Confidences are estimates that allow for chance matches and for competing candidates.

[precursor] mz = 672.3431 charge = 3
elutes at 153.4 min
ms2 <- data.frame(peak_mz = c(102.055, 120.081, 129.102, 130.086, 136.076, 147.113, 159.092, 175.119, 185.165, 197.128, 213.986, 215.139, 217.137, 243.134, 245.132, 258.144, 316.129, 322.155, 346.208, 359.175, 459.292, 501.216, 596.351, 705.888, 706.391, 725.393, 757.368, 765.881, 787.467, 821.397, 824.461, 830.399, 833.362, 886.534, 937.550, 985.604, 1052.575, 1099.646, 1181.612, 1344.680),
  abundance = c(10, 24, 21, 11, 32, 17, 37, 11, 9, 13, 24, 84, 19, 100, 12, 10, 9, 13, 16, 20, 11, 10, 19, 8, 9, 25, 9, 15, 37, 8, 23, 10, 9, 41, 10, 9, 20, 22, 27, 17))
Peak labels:
147.113: y1 +K
346.208: y3 +AQ
459.292: y4 +I
596.351: y5 +H
725.393: y6 +E
824.461: y7 +V
937.550: y8 +L
1052.575: y9 +D
1181.612: y10 +E
1344.680: y11 +Y
765.881: y12^2+ +W
830.399: y13^2+ +E
243.134: b2 +LE
129.102: y1-H2O
130.086: y1-NH3
258.144: y2-NH3
757.368: y12-NH3^2+
821.397: y13-H2O^2+
215.139: a2
316.129: int(EW)
102.055: imm. E
136.076: imm. Y
159.092: imm. W
Suggested sequence: LEIEWYEDLVEHIAQK - secure
Modified residues: none
Chemical formula: C93H139N21O29
Calculated mass: 2014.0048 Da
Mass error: +1.3 ppm
Cleavages seen: 13 of 15
Neutral mass: 2014.007 Da
Stretches of unproven order: L1-E2, A14-Q15

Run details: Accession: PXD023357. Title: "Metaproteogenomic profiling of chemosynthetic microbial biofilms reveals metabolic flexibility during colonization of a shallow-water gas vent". The sample: organism: microbial mat metagenome (Epsilon- and Gammaproteobacteria); material: filamentous microbial biofilm; setting: shallow-water marine gas vent, about 3 m depth; extract: total protein, Laemmli buffer and urea, in-gel trypsin digest; method: label-free nanoLC-MS/MS, C18, Q Exactive HF, data-dependent acquisition. The digestion used trypsin.